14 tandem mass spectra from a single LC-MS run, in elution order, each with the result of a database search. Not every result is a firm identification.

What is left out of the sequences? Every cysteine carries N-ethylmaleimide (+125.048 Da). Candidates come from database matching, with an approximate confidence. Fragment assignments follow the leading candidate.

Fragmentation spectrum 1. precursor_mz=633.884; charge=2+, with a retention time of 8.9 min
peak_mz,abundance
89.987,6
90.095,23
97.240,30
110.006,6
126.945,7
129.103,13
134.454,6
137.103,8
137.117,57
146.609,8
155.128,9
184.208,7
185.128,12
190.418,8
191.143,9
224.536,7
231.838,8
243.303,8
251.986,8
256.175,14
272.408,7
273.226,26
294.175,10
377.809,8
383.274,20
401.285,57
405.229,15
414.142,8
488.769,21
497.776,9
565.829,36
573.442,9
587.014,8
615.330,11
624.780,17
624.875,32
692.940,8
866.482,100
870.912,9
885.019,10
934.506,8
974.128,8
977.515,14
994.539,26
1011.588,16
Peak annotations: 866.482 -> y10, 137.117 -> y1-H2O, 401.285 -> b3, 565.829 -> y12++, 624.875 -> precursor-H2O++, 273.226 -> b2, 994.539 -> y11, 488.769 -> y11-H2O++, 383.274 -> b3-H2O, 1011.588 -> b11, 256.175 -> y2, 977.515 -> y11-NH3, 155.128 -> y1, 497.776 -> y11++
Candidates, best first:
* K[+8.0142]K[+8.0142]QPSAAAAAATK[+8.0142]: medium, 80%

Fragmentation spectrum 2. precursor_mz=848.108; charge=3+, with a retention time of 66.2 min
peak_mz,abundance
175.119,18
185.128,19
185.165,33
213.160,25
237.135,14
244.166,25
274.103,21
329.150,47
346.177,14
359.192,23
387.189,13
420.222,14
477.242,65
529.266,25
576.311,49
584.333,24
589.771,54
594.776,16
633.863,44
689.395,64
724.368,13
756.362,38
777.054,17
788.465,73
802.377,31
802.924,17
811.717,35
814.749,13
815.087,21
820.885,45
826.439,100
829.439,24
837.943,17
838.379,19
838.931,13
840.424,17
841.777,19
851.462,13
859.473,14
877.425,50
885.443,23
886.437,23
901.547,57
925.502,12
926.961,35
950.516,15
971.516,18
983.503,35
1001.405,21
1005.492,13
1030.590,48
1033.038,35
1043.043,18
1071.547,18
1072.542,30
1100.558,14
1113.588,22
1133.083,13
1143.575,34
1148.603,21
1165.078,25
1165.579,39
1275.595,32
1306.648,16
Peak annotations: 826.439 -> precursor-CH4SO+++, 788.465 -> y8, 477.242 -> y5, 689.395 -> y7, 901.547 -> y9, 877.425 -> b15++, 576.311 -> y6, 1030.590 -> y10, 820.885 -> b14++, 633.863 -> y12++, 1165.579 -> y21++ M+1, 756.362 -> b13++, 926.961 -> b16++, 983.503 -> b17++, 1033.038 -> b18++, 185.165 -> a2, 1275.595 -> b11, 213.160 -> b2, 1165.078 -> y21++, 584.333 -> y11++, 815.087 -> y22+++ M+1, 841.777 -> precursor-H2O+++, 175.119 -> y1, 1043.043 -> y19++, 777.054 -> y21+++, 1100.558 -> y20++, 420.222 -> y4, 237.135 -> int VH, 346.177 -> y3-NH3, 814.749 -> y22+++, 1133.083 -> y21-CH4SO++
Candidates, best first:
* VLEDADM[+15.9949]NKKDVHEIVLVGGSTR isolated at M+1: high, 99%

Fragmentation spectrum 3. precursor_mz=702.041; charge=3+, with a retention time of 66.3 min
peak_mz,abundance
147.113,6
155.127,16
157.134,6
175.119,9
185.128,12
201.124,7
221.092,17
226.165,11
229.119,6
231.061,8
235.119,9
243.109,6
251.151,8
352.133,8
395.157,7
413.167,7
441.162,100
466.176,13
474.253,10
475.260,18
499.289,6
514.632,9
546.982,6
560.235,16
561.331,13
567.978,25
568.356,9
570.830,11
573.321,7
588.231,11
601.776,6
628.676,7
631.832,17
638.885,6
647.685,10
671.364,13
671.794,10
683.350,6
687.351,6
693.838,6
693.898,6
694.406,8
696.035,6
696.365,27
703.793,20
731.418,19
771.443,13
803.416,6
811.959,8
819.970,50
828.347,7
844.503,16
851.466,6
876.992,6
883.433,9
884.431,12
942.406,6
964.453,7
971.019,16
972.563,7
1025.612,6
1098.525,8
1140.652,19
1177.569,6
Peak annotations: 819.970 -> y14++, 696.365 -> precursor-NH3+++, 1140.652 -> y10, 731.418 -> y6, 221.092 -> b2, 844.503 -> y7, 155.127 -> y1, 971.019 -> y17++, 466.176 -> b4, 771.443 -> y13++, 185.128 -> int LA, 226.165 -> y2, 570.830 -> y10++, 647.685 -> y17+++, 568.356 -> y5, 883.433 -> b15++, 235.119 -> int PH, 352.133 -> b3, 694.406 -> y12-NH3++, 972.563 -> y8, 628.676 -> y16+++, 828.347 -> b7, 964.453 -> b8, 687.351 -> b12++, 696.035 -> precursor-H2O+++, 876.992 -> y15++, 499.289 -> int PHQK[+8.0142], 157.134 -> int LA-CO, 638.885 -> y11++
Candidates, best first:
* YGMNPHQK[+8.0142]PAQLYTQLAK[+8.0142]: high, 99%

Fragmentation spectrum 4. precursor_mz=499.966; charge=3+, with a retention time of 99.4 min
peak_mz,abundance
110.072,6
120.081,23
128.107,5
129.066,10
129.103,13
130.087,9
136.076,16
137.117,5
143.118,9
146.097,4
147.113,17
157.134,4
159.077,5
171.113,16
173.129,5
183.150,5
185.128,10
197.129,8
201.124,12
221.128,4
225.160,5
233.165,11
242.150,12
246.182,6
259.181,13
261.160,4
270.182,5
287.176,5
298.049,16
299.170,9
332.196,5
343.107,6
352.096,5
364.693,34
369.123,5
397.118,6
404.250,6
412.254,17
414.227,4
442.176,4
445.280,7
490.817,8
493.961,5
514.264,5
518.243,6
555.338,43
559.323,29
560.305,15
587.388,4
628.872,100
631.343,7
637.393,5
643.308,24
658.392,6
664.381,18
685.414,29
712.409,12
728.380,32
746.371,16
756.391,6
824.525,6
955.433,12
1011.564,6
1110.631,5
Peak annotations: 628.872 -> y11++, 555.338 -> y10++, 685.414 -> y12++, 120.081 -> immonium F, 147.113 -> y1, 129.103 -> y1-H2O, 242.150 -> b3, 129.066 -> b2, 130.087 -> y1-NH3, 490.817 -> y9++, 404.250 -> y4, 824.525 -> y8, 246.182 -> y2, 332.196 -> int ALF, 493.961 -> precursor-H2O+++
Candidates, best first:
* GALFQ[+0.9840]RPPLISAVK: high, 99%

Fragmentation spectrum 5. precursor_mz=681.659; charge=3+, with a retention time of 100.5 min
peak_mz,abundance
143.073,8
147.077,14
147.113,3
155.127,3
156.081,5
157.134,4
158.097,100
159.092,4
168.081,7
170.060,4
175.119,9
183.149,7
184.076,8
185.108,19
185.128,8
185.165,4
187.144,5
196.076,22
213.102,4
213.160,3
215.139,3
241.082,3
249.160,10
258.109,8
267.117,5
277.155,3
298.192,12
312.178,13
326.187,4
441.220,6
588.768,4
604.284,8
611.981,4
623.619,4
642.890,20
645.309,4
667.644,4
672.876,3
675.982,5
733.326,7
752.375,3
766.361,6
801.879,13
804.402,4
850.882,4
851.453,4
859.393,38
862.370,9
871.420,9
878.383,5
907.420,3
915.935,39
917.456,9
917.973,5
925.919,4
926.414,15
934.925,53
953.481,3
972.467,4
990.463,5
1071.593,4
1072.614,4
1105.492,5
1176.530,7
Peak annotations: 934.925 -> b15++, 915.935 -> y15++, 859.393 -> y14++, 185.108 -> a1, 926.414 -> b15-NH3++, 312.178 -> y2, 801.879 -> b13++, 298.192 -> a2, 862.370 -> y6, 175.119 -> y1, 604.284 -> y4, 185.128 -> int LA, 1176.530 -> y9, 733.326 -> y5, 766.361 -> y12++, 990.463 -> y7, 675.982 -> precursor-NH3+++, 1105.492 -> y8, 588.768 -> y9++, 925.919 -> b15-H2O++, 850.882 -> y14-NH3++, 326.187 -> b2, 157.134 -> int LA-CO, 213.102 -> b1, 645.309 -> y10++, 159.092 -> immonium W, 907.420 -> y15-NH3++
Candidates, best first:
* [+26.0157]-WLDANQLADKEEYEHR: medium, 75%

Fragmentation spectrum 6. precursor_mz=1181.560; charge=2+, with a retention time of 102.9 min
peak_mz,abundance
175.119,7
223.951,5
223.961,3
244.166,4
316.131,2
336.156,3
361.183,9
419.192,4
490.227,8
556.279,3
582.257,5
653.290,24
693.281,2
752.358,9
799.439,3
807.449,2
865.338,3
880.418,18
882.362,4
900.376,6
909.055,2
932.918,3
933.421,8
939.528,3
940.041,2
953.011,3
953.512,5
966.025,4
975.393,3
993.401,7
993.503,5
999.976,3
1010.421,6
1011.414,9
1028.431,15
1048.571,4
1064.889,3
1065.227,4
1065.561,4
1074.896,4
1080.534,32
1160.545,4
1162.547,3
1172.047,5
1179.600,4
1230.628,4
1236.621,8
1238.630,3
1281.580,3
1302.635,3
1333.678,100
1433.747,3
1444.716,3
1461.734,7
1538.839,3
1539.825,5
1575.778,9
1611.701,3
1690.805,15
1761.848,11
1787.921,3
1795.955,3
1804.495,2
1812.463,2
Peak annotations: 1333.678 -> y12, 1080.534 -> y9, 653.290 -> y5, 880.418 -> y7, 1690.805 -> y15, 1028.431 -> b9, 1761.848 -> y16, 361.183 -> y3, 752.358 -> y6, 1575.778 -> y14, 1011.414 -> b9-NH3, 490.227 -> y4, 1236.621 -> y11, 1461.734 -> y13, 175.119 -> y1, 1010.421 -> b9-H2O, 900.376 -> b8, 993.503 -> y8, 582.257 -> b5-H2O, 1172.047 -> precursor-H2O++, 1179.600 -> y10, 419.192 -> b4-H2O, 882.362 -> b8-H2O, 336.156 -> b3, 1444.716 -> y13-NH3, 1281.580 -> b12
Candidates, best first:
* TFSTYADNQPGVSIQVYEGER isolated at M+1: high, 99%

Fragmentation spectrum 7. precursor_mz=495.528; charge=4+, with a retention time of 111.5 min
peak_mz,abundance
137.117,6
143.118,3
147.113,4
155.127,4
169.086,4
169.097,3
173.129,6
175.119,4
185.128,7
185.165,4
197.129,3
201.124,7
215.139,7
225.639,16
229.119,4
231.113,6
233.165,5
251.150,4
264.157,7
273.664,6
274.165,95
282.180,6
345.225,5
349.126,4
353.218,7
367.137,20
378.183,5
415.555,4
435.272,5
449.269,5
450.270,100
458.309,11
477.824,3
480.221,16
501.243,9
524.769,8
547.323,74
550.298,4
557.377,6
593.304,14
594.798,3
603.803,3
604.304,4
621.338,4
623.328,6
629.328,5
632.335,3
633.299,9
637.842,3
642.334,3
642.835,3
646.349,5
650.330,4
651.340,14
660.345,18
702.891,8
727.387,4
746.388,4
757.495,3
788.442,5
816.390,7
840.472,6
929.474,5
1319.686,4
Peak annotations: 450.270 -> y4, 274.165 -> y5++, 547.323 -> y5, 367.137 -> b3, 660.345 -> b12++, 480.221 -> b4, 225.639 -> y4++, 593.304 -> b5, 651.340 -> b12-H2O++, 633.299 -> b6-NH3, 524.769 -> b9++, 353.218 -> y3, 215.139 -> int LT, 185.128 -> y1, 201.124 -> int DL-CO, 623.328 -> b11-NH3++, 282.180 -> y2, 1319.686 -> b12, 349.126 -> b3-H2O, 229.119 -> int DL, 650.330 -> b6, 251.150 -> int HL, 197.129 -> int LT-H2O, 169.097 -> int PA
Candidates, best first:
* DNHLLGK[+8.0142]FDLTGIPPAPR[+10.0083]: high, 99%

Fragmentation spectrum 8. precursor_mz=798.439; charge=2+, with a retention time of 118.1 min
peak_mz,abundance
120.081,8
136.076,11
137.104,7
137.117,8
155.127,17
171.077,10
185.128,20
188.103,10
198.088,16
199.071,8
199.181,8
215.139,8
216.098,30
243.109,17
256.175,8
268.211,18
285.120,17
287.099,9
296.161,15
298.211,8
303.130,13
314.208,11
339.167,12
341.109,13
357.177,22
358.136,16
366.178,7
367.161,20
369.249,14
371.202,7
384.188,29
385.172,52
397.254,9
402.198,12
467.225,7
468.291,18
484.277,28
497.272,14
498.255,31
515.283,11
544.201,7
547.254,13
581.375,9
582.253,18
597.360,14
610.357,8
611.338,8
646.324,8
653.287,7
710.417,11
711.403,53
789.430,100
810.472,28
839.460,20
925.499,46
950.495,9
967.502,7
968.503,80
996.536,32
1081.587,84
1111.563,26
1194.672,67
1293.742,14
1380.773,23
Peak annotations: 789.430 -> precursor-H2O++, 1081.587 -> y9, 968.503 -> y8, 1194.672 -> y10, 385.172 -> b4-NH3, 498.255 -> b5-NH3, 216.098 -> b2, 384.188 -> b4-H2O, 1111.563 -> b10-NH3, 1380.773 -> y12, 185.128 -> int IA, 839.460 -> y7, 468.291 -> y4, 268.211 -> y2, 155.127 -> y1, 285.120 -> b3-H2O, 198.088 -> b2-H2O, 1293.742 -> y11, 497.272 -> b5-H2O, 303.130 -> b3, 402.198 -> b4, 515.283 -> b5, 710.417 -> y6, 188.103 -> a2, 397.254 -> y3, 950.495 -> y8-H2O, 581.375 -> y5, 137.117 -> y1-H2O, 611.338 -> b6-NH3, 199.071 -> b2-NH3, 610.357 -> b6-H2O
Candidates, best first:
* QSSVLIEEEIAEIK[+8.0142]: high, 99%

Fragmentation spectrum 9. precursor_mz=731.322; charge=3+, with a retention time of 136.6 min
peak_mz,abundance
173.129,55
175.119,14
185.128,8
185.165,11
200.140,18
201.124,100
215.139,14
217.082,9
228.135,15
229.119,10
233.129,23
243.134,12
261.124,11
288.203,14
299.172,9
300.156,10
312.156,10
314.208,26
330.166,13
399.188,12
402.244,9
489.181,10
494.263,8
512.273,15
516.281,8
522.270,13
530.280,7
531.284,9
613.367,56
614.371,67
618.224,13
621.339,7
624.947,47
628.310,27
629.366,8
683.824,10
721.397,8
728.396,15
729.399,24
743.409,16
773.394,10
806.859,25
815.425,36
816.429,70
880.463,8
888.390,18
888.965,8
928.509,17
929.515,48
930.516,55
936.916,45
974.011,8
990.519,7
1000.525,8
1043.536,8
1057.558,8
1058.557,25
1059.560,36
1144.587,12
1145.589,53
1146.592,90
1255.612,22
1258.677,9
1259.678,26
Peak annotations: 624.947 -> y14+++, 936.916 -> y14++, 628.310 -> y10++, 806.859 -> y12++, 1255.612 -> y10, 888.390 -> y13++, 743.409 -> y6, 522.270 -> y8++, 683.824 -> y11-H2O++, 1043.536 -> y8, 629.366 -> y5, 185.128 -> y1, 880.463 -> y7, 516.281 -> y4
Candidates, best first:
* DGFPYCEPDYHNLFSPR[+10.0083]: high, 99%

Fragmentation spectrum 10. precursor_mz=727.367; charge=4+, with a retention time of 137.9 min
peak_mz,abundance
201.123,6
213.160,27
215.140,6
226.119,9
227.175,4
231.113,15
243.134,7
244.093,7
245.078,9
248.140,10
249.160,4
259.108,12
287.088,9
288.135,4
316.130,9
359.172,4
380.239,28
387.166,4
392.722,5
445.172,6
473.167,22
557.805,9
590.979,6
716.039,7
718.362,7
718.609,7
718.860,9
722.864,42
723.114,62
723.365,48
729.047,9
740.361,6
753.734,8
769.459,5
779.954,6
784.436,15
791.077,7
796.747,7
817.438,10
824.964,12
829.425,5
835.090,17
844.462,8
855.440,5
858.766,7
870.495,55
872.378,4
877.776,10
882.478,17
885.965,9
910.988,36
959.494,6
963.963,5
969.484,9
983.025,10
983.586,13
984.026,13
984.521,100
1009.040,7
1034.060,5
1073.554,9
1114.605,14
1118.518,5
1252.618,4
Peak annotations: 723.114 -> precursor-NH3++++, 723.365 -> precursor-NH3++++ M+1, 722.864 -> precursor-H2O++++, 380.239 -> y3, 835.090 -> y20+++, 1114.605 -> y9, 259.108 -> b2-NH3, 877.776 -> y22+++, 248.140 -> a2, 817.438 -> y13++, 557.805 -> y9++, 885.965 -> y14++, 316.130 -> b3-NH3, 1073.554 -> y17++, 969.484 -> precursor+++, 753.734 -> y18+++, 1009.040 -> y16++, 716.039 -> y17+++, 796.747 -> y19+++, 858.766 -> y21+++, 244.093 -> int GAD, 590.979 -> y14+++, 959.494 -> y15++, 1118.518 -> b10-H2O, 872.378 -> b8-H2O, 387.166 -> b4-NH3
Candidates, best first:
* QFGADEIEVFHGYYK[+8.0142]PTEFFIPQK[+8.0142]: high, 99%

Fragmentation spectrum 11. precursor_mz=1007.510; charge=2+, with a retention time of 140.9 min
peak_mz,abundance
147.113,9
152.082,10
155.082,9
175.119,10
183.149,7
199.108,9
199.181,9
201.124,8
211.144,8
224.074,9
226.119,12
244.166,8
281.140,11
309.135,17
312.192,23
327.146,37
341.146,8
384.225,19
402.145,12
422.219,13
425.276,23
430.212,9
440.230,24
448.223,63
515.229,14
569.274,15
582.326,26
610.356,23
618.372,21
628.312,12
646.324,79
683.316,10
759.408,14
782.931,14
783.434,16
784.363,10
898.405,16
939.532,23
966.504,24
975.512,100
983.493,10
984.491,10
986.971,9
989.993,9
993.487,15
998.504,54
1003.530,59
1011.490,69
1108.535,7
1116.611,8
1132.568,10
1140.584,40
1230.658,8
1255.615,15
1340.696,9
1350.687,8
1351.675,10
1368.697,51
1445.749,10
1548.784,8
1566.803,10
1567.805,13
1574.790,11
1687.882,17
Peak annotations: 975.512 -> precursor-CH4SO++, 646.324 -> y6, 1011.490 -> b8, 448.223 -> y4, 1003.530 -> y9, 998.504 -> precursor-H2O++, 1368.697 -> b11, 327.146 -> b2, 582.326 -> y6-CH4SO, 440.230 -> b3, 939.532 -> y9-CH4SO, 312.192 -> int LPT, 384.225 -> y4-CH4SO, 1687.882 -> y15, 309.135 -> b2-H2O, 898.405 -> b7, 1255.615 -> b10, 993.487 -> b8-H2O, 569.274 -> b4, 759.408 -> y7, 1567.805 -> b13 M+1, 422.219 -> b3-H2O, 628.312 -> b10++, 1574.790 -> y14, 1351.675 -> b11-NH3, 984.491 -> a8 M+1, 1566.803 -> b13, 983.493 -> a8, 1445.749 -> y13, 683.316 -> b5, 784.363 -> b6, 152.082 -> a1, 1340.696 -> a11, 147.113 -> y1, 199.108 -> int PT, 430.212 -> y4-H2O, 1350.687 -> b11-H2O, 211.144 -> int LP, 1116.611 -> y10, 1230.658 -> y11, 1548.784 -> b13-H2O, 1108.535 -> b9, 183.149 -> int LP-CO
Candidates, best first:
* [+42.0106]-HFIENTNLPFLPTPM[+15.9949]GK: very low, 35%

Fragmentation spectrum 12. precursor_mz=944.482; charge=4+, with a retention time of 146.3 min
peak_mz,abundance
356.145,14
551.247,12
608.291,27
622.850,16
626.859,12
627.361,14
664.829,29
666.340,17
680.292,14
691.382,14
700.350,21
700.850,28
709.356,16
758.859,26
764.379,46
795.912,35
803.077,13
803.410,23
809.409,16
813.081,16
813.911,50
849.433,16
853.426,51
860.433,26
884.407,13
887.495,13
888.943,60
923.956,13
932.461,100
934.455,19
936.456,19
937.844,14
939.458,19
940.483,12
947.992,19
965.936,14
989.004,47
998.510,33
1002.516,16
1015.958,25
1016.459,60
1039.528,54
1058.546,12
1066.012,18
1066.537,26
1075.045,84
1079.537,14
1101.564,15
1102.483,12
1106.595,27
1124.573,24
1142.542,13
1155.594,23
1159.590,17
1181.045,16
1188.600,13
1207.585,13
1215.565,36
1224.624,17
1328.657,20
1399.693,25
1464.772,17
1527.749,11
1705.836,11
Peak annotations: 932.461 -> y18++, 1075.045 -> y21++, 888.943 -> y17++, 1039.528 -> y20++, 853.426 -> y16++, 813.911 -> b15++, 989.004 -> y19++, 764.379 -> b14++, 1215.565 -> b11, 795.912 -> y15++, 664.829 -> b12++, 700.850 -> b13++ M+1, 1106.595 -> y10, 608.291 -> b11++, 860.433 -> b8, 1066.537 -> y21-NH3++, 1399.693 -> b13, 1124.573 -> y22++, 700.350 -> b13++, 1328.657 -> b12, 947.992 -> b18-NH3++, 849.433 -> b16++, 709.356 -> y6, 356.145 -> int PEE, 1188.600 -> y23++, 923.956 -> y18-NH3++, 1705.836 -> y16, 1527.749 -> b14
Candidates, best first:
* TMSRPVSTPEEIAQVATISAN[+0.9840]GDQAIGNLISEAM[+15.9949]KK: fairly high, 85%

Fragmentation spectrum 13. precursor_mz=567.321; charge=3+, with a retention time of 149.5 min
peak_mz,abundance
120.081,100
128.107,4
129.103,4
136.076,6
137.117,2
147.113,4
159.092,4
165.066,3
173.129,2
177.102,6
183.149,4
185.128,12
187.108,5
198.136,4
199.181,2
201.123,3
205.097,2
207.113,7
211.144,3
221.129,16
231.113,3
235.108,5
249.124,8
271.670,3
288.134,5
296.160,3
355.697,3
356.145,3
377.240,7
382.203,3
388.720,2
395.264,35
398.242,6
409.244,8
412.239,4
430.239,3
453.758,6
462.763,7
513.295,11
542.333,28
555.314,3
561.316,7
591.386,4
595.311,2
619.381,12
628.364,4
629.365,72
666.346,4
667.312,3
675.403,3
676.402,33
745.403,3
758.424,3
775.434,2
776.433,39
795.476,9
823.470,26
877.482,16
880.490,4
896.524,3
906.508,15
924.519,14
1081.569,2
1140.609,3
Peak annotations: 120.081 -> immonium F, 629.365 -> y5, 776.433 -> y6, 395.264 -> y3, 676.402 -> b6, 542.333 -> y4, 823.470 -> b7, 221.129 -> int FT-CO, 877.482 -> y7, 906.508 -> b8-H2O, 924.519 -> b8, 619.381 -> b5, 185.128 -> y1, 795.476 -> a7, 409.244 -> b3, 249.124 -> int FT, 561.316 -> precursor-H2O+++, 462.763 -> b8++, 207.113 -> int FS-CO, 453.758 -> b8-H2O++, 177.102 -> int GF-CO, 235.108 -> int FS, 591.386 -> a5, 412.239 -> b7++, 183.149 -> int LP-CO, 198.136 -> y3++, 211.144 -> int LP, 896.524 -> a8, 296.160 -> b2, 430.239 -> y7-H2O++, 1140.609 -> b10-H2O, 231.113 -> int FT-H2O, 271.670 -> y4++, 1081.569 -> y9, 388.720 -> y6++, 205.097 -> int GF
Candidates, best first:
* ER[+10.0083]LPLGFTFSFPLR[+10.0083]: high, 99%

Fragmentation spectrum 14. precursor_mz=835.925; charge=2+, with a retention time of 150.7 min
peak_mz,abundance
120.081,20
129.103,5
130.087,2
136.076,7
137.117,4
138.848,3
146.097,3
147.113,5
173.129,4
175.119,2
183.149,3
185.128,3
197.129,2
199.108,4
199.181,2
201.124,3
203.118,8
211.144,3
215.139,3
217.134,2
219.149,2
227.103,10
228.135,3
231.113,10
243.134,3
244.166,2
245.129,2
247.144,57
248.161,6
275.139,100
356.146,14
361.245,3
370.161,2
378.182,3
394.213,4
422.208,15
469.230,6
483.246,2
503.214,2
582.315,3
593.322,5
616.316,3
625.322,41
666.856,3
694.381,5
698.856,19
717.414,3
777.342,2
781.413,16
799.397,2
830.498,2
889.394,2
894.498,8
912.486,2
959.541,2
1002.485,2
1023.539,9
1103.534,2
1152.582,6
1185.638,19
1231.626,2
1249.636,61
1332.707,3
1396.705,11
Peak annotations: 275.139 -> b2, 1249.636 -> y11, 247.144 -> a2, 625.322 -> y11++, 120.081 -> immonium F, 698.856 -> y12++, 1185.638 -> y11-CH4SO, 781.413 -> y7, 422.208 -> b3, 356.146 -> int PEE, 1396.705 -> y12, 227.103 -> int PE, 1023.539 -> y9, 894.498 -> y8, 469.230 -> int PEEI, 1152.582 -> y10, 248.161 -> y2, 129.103 -> y1-H2O, 593.322 -> y11-CH4SO++, 147.113 -> y1, 694.381 -> y6, 199.108 -> int PE-CO, 173.129 -> int IS-CO, 394.213 -> a3, 361.245 -> y3, 1332.707 -> y12-CH4SO, 616.316 -> y11-H2O++, 717.414 -> y7-CH4SO, 201.124 -> int IS, 243.134 -> int EI, 215.139 -> int LT, 666.856 -> y12-CH4SO++, 959.541 -> y9-CH4SO, 245.129 -> int FP, 1231.626 -> y11-H2O, 503.214 -> int FPEE, 830.498 -> y8-CH4SO, 130.087 -> y1-NH3, 777.342 -> b6, 197.129 -> int LT-H2O, 217.134 -> int FP-CO
Candidates, best first:
* [+26.0157]-TFFPEEISSM[+15.9949]VLTK: medium, 80%

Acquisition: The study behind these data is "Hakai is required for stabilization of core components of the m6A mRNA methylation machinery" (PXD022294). organism=Drosophila melanogaster. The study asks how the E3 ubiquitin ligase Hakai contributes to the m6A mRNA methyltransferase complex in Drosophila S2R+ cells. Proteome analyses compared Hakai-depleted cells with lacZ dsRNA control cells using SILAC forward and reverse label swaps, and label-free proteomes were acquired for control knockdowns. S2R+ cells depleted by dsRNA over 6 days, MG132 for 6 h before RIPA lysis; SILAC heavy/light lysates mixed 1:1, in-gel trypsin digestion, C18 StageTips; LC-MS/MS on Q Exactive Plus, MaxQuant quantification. Sample conditions: strain: S2R+; material: cells; silac mix: Hakai knockdown (heavy) vs lacZ control knockdown (light), forward. Proteins were cut into peptides with trypsin. Acquisition details: instrument Q Exactive Plus, fragmentation HCD.